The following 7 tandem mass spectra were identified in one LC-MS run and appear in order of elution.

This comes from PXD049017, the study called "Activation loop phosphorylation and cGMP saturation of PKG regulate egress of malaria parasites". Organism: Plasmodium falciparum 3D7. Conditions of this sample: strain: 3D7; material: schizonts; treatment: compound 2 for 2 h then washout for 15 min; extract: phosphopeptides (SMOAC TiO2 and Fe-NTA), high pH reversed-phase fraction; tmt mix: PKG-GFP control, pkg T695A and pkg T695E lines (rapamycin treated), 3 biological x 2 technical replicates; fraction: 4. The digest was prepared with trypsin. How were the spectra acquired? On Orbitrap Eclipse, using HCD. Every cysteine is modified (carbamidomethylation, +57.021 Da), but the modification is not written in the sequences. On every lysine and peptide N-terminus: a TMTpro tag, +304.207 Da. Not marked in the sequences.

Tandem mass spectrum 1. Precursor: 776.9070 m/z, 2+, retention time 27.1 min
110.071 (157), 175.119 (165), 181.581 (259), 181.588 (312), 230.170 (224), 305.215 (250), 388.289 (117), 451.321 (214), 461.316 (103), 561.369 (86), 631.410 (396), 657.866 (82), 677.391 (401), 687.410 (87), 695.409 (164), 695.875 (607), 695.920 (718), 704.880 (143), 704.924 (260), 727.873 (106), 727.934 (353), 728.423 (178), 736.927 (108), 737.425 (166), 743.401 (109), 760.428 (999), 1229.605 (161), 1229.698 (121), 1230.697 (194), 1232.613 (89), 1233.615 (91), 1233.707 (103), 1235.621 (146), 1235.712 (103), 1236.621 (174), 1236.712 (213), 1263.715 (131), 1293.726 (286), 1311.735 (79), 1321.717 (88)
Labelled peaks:
451.32: y1
695.41: y3
461.32: b1
677.39: b3
631.41: y3-CH4SO
760.43: b4-H3PO4
305.22: intact tag
Candidate sequences:
- RTDT(+79.97)PM(+15.99)K [95%]
PTMs: phosphorylation on T4 and oxidation on M6 | Theoretical neutral mass: 1551.7977 Da | Mass error: +1.1 ppm | Protein's organism: Plasmodium falciparum

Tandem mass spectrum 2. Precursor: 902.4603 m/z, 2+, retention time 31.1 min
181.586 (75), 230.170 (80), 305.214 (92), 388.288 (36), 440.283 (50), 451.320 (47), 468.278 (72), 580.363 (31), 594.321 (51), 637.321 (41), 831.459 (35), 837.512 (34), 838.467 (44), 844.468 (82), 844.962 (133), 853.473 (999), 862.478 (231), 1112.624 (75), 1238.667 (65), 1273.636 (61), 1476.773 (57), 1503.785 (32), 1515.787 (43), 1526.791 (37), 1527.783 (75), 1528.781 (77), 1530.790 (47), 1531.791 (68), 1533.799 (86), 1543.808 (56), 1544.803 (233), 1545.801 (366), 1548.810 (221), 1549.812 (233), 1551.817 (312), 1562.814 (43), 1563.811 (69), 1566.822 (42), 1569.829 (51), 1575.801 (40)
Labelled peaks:
451.32: y1
580.36: y2
837.51: y4
1112.62: y7
468.28: b1
1238.67: y9-H3PO4
594.32: b3-H3PO4
440.28: a1
853.47: prec-H3PO4++
305.21: intact tag
Candidate sequences:
- YGS(+79.97)SSTTREK [98%]
PTMs: phosphorylation on S3 | Theoretical neutral mass: 1802.9061 Da | Mass error: -0.0 ppm | Protein's organism: Plasmodium falciparum

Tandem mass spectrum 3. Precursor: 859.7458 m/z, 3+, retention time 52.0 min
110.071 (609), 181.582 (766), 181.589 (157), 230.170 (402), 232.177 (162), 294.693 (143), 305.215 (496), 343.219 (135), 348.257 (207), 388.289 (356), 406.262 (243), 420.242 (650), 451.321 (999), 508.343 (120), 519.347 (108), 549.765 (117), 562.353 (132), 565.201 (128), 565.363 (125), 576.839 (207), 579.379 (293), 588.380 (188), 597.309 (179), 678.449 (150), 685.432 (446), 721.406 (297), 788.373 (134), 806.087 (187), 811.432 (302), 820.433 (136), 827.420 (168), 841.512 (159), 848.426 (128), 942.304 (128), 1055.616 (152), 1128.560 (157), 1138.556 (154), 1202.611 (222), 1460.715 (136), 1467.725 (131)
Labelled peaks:
451.32: y1
579.38: y2
678.45: y3
841.51: y4
406.26: b1
519.35: b2
721.41: b4
597.31: b8++
562.35: y2-NH3
305.22: intact tag
Candidate sequences:
- TISDNRSDNM(+15.99)S(+79.97)DYVQK [90%]
PTMs: oxidation on M10 and phosphorylation on S11 | Theoretical neutral mass: 2576.2075 Da | Mass error: +3.1 ppm | Protein's organism: Plasmodium falciparum

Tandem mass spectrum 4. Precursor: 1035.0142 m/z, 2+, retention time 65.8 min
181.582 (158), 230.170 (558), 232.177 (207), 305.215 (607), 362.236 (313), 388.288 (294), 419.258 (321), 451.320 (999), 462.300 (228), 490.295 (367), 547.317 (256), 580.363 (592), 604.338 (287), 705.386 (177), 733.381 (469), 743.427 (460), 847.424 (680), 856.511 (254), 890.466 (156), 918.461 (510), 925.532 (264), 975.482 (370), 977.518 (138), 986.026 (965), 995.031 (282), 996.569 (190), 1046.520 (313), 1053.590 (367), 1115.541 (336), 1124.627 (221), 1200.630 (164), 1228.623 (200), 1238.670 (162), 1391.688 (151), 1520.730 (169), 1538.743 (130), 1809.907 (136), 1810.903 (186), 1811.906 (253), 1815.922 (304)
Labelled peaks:
451.32: y1
580.36: y2
743.43: y3
856.51: y4
362.24: b1
419.26: b2
490.30: b3
547.32: b4
604.34: b5
733.38: b6
847.42: b7
918.46: b8
975.48: b9
1046.52: b10
925.53: y5-H3PO4
996.57: y6-H3PO4
1053.59: y7-H3PO4
1124.63: y8-H3PO4
1238.67: y9-H3PO4
1115.54: b11-H3PO4
1228.62: b12-H3PO4
1391.69: b13-H3PO4
1520.73: b14-H3PO4
462.30: a3
705.39: a6
890.47: a8
986.03: prec-H3PO4++
305.22: intact tag
Candidate sequences:
- GGAGGENAGAS(+79.97)LYEK [99%]
PTMs: phosphorylation on S11 | Theoretical neutral mass: 2068.0123 Da | Mass error: +0.7 ppm | Protein's organism: Plasmodium falciparum

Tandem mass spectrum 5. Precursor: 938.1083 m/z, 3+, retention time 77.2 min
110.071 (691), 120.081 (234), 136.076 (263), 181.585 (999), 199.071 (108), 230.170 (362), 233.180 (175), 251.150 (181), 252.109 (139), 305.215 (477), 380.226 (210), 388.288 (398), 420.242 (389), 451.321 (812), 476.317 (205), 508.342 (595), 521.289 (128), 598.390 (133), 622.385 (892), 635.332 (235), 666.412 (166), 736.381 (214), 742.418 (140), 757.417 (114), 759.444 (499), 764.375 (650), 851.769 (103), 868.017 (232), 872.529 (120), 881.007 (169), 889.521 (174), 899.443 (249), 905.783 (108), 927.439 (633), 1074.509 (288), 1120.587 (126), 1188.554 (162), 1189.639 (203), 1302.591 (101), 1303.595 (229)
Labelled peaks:
451.32: y1
508.34: y2
622.39: y3
759.44: y4
380.23: y4++
872.53: y5
420.24: b1
521.29: b2
635.33: b3
764.38: b4
927.44: b5
1074.51: b6
1188.55: b7
1302.59: b8
742.42: y4-NH3
736.38: a4
899.44: a5
251.15: internal-LH
252.11: internal-HN
110.07: immonium H
120.08: immonium F
136.08: immonium Y
305.22: intact tag
Candidate sequences:
- DTNEYFNNT(+79.97)DENVLHNGK [99%]
PTMs: phosphorylation on T9 | Theoretical neutral mass: 2811.2998 Da | Mass error: +1.2 ppm | Protein's organism: Plasmodium falciparum

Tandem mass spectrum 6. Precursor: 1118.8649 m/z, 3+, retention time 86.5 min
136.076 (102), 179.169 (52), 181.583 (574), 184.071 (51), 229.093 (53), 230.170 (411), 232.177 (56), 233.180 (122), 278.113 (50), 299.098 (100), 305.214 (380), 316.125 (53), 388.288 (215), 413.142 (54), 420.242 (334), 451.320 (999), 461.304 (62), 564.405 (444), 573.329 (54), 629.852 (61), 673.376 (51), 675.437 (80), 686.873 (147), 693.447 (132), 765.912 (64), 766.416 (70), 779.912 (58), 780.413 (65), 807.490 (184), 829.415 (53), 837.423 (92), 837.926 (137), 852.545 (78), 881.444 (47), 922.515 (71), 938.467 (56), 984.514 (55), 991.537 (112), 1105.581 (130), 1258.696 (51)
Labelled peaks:
451.32: y1
564.41: y2
693.45: y3
807.49: y4
922.52: y5
420.24: b1
852.55: b2
1258.70: b5
629.85: b5++
686.87: b6++
779.91: b7++
837.42: b8++
675.44: y3-H2O
991.54: y6-H3PO4
1105.58: y7-H3PO4
229.09: internal-NN
278.11: internal-NY
316.13: internal-SNN
136.08: immonium Y
305.21: intact tag
780.41: b7++ isotope
837.93: b8++ isotope
Candidate sequences:
- DKYENNWDSNNYNS(+79.97)DNEIK [95%]
PTMs: phosphorylation on S14 | Theoretical neutral mass: 3353.5659 Da | Mass error: +2.1 ppm | Protein's organism: Plasmodium falciparum

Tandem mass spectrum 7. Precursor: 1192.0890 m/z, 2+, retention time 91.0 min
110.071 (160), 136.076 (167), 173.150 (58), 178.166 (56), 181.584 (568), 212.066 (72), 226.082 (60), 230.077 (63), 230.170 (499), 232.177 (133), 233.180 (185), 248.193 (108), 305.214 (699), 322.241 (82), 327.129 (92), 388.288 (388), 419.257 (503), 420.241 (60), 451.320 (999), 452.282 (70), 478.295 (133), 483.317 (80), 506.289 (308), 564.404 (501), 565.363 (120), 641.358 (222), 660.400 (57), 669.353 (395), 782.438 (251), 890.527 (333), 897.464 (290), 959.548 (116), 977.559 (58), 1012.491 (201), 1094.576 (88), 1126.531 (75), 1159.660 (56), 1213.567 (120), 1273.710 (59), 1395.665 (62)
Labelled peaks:
451.32: y1
564.40: y2
890.53: y5
419.26: b1
506.29: b2
669.35: b3
782.44: b4
897.46: b5
1012.49: b6
1126.53: b7
1213.57: b8
959.55: y6-H3PO4
1159.66: y8-H3PO4
1273.71: y9-H3PO4
1395.67: b10-H3PO4
478.30: a2
641.36: a3
230.08: internal-DN
327.13: internal-PND
136.08: immonium Y
305.21: intact tag
Candidate sequences:
- NSYIDDNSIS(+79.97)PNDIK [95%]
- NSYIDDNS(+79.97)ISPNDIK [5%]
Too few site-determining ions to place the modification firmly.
PTMs: phosphorylation on S10 | Theoretical neutral mass: 2382.1601 Da | Mass error: +1.4 ppm